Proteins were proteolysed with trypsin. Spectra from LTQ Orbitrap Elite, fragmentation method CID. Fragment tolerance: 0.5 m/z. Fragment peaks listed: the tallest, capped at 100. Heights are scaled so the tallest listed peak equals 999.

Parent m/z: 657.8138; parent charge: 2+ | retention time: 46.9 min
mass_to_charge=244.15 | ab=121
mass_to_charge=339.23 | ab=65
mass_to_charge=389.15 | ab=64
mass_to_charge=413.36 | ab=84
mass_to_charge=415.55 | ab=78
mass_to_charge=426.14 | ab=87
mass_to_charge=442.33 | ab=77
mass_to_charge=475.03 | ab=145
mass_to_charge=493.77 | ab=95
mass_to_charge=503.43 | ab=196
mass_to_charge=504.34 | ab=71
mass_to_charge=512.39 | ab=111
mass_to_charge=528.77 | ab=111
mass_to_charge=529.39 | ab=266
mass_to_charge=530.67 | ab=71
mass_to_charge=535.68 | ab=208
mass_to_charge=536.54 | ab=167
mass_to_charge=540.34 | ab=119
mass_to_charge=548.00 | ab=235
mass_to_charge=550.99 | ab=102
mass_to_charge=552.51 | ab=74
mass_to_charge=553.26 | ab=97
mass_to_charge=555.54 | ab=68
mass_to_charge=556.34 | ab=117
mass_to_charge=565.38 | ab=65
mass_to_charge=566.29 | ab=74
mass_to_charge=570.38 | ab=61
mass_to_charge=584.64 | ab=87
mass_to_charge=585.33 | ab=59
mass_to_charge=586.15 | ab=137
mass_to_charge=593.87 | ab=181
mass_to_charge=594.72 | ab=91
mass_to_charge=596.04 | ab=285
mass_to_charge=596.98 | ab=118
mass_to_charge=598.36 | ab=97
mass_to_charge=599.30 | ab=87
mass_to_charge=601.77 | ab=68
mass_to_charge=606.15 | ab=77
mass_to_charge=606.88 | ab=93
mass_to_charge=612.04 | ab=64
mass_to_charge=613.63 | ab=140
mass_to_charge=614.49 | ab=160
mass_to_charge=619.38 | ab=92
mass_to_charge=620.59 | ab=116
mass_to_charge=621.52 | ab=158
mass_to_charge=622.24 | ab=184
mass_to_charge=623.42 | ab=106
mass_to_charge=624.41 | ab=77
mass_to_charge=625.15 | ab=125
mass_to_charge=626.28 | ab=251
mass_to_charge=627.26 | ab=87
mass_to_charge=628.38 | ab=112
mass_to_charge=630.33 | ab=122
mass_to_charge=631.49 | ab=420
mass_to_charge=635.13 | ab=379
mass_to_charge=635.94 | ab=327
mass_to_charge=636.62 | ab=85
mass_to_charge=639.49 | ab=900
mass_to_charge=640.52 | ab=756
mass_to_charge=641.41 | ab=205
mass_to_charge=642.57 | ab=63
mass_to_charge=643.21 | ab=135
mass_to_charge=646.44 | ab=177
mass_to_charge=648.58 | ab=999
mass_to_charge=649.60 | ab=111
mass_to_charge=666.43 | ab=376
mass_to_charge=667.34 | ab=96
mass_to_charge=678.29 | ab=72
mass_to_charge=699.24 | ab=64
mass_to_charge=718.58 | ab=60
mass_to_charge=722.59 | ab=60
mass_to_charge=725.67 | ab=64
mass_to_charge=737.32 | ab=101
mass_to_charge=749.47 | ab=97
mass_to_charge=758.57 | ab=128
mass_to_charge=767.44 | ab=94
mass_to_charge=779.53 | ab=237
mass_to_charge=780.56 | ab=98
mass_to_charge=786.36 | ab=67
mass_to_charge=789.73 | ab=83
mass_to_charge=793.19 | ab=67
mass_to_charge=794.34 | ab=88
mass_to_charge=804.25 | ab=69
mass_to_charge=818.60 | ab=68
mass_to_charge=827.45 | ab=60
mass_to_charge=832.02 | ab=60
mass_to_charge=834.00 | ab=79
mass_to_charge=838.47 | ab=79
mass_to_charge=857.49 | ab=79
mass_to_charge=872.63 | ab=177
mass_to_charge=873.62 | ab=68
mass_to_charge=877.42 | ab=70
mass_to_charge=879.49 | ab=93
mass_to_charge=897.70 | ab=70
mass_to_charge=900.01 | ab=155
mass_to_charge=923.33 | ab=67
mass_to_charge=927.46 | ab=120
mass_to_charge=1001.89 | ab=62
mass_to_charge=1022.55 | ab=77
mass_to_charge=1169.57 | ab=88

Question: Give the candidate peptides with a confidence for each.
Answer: EYNEIYDIQK 95%

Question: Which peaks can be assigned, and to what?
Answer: b3-H2O+ at 389.15, y4+ at 503.43, y4+ iso1 at 504.34, b5-H2O+ at 631.49, p-H2O++ at 648.58, y5+ at 666.43, y5+ iso1 at 667.34, y6+ at 779.53, y6+ iso1 at 780.56, b6-H2O+ at 794.34, b7+ at 927.46

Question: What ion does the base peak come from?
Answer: m/z 648.58 corresponds to p-H2O++, i.e. the whole peptide after loss of water.